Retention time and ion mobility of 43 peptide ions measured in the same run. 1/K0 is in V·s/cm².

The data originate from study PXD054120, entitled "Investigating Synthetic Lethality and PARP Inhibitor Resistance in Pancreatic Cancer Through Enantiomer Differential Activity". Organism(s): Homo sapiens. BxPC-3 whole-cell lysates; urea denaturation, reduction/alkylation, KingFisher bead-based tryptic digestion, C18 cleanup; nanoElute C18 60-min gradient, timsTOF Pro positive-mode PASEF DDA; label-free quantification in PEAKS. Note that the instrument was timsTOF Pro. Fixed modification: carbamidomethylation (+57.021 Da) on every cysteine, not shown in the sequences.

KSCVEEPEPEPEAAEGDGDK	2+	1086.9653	19.2	1.154
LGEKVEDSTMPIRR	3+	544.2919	21.0	0.840
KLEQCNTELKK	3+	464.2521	11.1	0.738
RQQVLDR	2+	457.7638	11.0	0.804
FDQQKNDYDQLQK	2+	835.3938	18.9	1.059
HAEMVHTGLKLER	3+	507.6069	18.0	0.845
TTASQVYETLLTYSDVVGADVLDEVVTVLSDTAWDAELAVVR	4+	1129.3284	58.9	1.303
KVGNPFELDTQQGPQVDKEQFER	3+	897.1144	32.2	0.995
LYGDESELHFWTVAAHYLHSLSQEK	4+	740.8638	51.9	0.968
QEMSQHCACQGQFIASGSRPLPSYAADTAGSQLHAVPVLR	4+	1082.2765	36.7	1.253
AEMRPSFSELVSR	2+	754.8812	31.3	1.031
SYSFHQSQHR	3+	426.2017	7.7	0.719
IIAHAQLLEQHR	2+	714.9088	19.5	1.037
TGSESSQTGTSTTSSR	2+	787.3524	7.5	0.991
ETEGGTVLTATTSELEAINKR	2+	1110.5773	39.9	1.321
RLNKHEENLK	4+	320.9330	6.7	0.674
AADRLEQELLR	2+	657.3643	28.7	0.991
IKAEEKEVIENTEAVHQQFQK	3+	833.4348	25.3	1.065
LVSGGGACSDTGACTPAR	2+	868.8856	17.7	1.032
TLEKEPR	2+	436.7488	10.3	0.828
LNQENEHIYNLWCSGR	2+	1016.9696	32.9	1.173
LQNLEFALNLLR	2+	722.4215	52.6	1.009
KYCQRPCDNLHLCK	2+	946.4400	16.1	1.103
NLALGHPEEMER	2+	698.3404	23.2	0.998
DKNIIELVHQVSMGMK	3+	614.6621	43.2	0.911
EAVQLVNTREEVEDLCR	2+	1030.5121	32.8	1.179
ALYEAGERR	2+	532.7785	13.5	0.886
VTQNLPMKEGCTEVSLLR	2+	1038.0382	32.9	1.217
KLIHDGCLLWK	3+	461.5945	27.1	0.796
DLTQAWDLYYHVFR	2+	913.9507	54.2	1.168
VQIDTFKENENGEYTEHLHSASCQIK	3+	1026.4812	27.1	1.061
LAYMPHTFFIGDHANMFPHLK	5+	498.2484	41.8	0.842
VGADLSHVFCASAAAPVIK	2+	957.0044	39.6	1.179
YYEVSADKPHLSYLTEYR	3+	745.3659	31.9	0.944
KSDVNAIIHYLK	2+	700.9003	30.0	1.036
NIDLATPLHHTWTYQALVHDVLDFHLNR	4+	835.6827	51.7	1.028
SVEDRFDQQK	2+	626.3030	16.0	0.922
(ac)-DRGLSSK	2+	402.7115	12.8	0.762
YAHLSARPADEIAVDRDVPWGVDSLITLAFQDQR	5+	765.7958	53.0	1.052
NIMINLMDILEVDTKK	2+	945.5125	56.5	1.224
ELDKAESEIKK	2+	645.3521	13.9	0.967
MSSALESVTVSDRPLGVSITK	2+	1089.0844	37.7	1.283
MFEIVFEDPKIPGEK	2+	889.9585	44.1	1.165